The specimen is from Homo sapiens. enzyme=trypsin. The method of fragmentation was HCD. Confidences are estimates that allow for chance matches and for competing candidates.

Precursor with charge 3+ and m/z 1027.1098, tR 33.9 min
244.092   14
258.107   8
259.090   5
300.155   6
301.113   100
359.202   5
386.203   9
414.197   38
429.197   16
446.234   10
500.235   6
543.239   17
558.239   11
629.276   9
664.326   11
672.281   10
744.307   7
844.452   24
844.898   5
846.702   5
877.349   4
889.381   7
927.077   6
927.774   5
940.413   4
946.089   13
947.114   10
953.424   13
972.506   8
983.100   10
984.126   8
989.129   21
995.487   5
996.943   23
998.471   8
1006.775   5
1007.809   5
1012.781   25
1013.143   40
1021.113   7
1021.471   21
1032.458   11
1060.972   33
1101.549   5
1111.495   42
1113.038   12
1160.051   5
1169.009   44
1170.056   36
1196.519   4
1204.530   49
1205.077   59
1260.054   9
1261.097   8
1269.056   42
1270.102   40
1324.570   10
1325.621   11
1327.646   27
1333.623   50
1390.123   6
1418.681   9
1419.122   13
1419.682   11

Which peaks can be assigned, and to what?
y3 (359.20), y4 (446.23), y8 (844.45), y9 (972.51), y10 (1101.55), y12 (1327.65), y12++ (664.33), y15++ (844.90), y17++ (953.42), y18++ (996.94), y19++ (1032.46), y20++ (1060.97), y21++ (1111.50), y22++ (1169.01), y23++ (1204.53), y24++ (1269.06), y26++ (1390.12), y26+++ (927.08), y27+++ (946.09), b2 (244.09), b3 (301.11), b4 (414.20), b5 (543.24), b6 (672.28), y24-H2O++ (1260.05), y25-H2O++ (1324.57), a4 (386.20), prec-H2O+++ (1021.11), internal EQ (258.11), internal EE (259.09), internal EGL (300.16), internal EGLE (429.20)

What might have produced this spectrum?
(+43.01)-AEGLEEADTGASGC(+57.02)HSHPEEQPTSISPSR
Confidence in the match: 0.99